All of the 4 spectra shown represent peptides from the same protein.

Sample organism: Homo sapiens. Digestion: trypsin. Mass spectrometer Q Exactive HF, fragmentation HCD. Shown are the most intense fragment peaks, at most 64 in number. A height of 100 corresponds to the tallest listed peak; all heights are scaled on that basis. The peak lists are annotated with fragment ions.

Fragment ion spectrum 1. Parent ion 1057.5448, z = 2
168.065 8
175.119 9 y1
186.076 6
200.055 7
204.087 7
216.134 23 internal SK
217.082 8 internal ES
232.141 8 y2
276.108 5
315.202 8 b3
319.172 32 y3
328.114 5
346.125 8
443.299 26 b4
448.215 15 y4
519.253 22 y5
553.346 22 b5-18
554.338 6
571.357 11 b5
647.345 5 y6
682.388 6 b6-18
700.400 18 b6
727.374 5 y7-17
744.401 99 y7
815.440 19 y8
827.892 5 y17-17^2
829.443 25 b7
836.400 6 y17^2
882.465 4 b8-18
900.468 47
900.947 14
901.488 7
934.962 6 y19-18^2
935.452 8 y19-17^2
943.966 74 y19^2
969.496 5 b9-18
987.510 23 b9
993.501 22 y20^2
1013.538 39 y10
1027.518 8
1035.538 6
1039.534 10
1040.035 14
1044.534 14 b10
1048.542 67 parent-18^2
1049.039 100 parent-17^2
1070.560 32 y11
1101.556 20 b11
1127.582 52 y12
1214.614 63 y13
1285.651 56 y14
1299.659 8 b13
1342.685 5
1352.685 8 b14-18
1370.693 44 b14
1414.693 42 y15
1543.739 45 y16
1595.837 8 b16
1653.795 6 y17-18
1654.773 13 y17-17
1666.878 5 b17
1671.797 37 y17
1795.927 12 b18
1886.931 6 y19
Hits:
* KVSKQEEASGGPTAPKAESGR, probability 99%

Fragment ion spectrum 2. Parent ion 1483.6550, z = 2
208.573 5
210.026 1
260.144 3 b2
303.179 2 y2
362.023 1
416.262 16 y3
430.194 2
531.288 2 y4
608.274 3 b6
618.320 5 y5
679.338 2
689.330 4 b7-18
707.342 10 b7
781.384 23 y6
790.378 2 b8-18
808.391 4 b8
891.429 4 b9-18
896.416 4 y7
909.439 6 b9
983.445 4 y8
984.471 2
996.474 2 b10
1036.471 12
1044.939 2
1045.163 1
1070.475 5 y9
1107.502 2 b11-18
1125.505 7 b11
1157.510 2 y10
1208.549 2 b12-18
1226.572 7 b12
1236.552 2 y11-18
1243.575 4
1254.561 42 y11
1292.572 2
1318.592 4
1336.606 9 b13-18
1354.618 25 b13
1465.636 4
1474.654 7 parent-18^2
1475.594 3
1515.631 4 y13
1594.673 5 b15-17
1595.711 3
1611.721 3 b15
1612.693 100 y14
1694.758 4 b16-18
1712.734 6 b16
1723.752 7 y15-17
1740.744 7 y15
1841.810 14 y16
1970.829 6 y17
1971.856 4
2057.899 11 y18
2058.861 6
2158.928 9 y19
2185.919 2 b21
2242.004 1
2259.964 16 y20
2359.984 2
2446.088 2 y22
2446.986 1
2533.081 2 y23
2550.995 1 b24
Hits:
* MKSSSSVTTSETQPC[+57.0215]TPSSSDYSDLQR, probability 99%

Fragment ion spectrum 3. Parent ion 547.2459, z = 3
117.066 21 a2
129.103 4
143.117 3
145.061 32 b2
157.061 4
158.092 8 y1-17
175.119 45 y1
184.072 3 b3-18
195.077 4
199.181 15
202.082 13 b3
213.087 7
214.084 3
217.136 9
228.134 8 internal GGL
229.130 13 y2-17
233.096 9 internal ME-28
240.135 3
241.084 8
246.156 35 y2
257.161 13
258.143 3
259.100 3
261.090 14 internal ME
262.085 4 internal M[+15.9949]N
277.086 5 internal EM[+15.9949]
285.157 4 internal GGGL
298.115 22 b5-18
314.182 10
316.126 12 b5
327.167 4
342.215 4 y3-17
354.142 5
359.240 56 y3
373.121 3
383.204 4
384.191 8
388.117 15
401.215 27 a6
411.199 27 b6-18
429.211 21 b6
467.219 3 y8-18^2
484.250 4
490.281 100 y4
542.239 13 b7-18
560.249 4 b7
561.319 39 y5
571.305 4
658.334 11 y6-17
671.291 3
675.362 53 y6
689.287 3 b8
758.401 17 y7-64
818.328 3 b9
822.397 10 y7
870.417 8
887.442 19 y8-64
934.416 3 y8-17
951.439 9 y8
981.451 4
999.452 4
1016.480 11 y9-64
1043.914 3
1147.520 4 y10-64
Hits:
* SGGGGLMEEM[+15.9949]NAMLAR, probability 99%

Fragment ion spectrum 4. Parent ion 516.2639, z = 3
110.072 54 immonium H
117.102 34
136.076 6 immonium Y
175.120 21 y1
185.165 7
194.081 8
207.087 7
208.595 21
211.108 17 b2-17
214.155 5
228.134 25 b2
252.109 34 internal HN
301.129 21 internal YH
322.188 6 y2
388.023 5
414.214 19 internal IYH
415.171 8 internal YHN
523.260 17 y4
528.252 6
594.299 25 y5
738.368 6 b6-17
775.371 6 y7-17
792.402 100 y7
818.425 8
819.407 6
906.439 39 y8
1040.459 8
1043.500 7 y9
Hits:
* VQIYHNPTANSFR, probability 99%

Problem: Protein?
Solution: Vasodilator-stimulated phosphoprotein (VASP, P50552).

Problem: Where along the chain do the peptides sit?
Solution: VQIYHNPTANSFR (36-48), KVSKQEEASGGPTAPKAESGR (237-257), SGGGGLMEEMNAMLAR (258-273), MKSSSSVTTSETQPCTPSSSDYSDLQR (320-346).

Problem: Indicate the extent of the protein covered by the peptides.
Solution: The coverage comes to 77 of 380 residues, or 20%.